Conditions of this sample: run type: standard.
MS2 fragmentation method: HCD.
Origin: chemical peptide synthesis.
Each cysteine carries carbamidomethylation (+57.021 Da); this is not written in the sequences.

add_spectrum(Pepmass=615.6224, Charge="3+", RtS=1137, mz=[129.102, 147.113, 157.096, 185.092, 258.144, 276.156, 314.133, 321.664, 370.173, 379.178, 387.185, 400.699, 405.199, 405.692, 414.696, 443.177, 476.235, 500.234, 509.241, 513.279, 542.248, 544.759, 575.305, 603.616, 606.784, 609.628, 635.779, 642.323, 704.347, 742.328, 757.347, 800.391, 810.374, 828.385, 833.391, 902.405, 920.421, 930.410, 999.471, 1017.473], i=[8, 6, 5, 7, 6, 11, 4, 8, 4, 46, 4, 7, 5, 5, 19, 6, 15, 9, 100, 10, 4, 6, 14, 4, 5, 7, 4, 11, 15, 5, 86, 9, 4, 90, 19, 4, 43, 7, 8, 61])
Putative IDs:
1. PRTSAEDAPSEEVAEEK, secure
Elemental formula: C75H121N21O33 | Order not shown by the fragments: P1-A5
Peak identities: 147.113 (y1), 276.156 (y2), 405.199 (y3), 476.235 (y4), 575.305 (y5), 704.347 (y6), 833.391 (y7), 920.421 (y8), 1017.473 (y9), 509.241 (y9++), 544.759 (y10++), 513.279 (b5), 642.323 (b6), 321.664 (b6++), 757.347 (b7), 379.178 (b7++), 828.385 (b8), 414.696 (b8++), 635.779 (b12++), 129.102 (y1-H2O), 258.144 (y2-H2O), 387.185 (y3-H2O), 902.405 (y8-H2O), 999.471 (y9-H2O), 500.234 (y9-H2O++), 370.173 (b7-H2O++), 810.374 (b8-H2O), 405.692 (b8-H2O++), 800.391 (a8), 157.096 (internal PS-CO), 185.092 (internal PS), 314.133 (internal PSE), 443.177 (internal PSEE), 542.248 (internal PSEEV)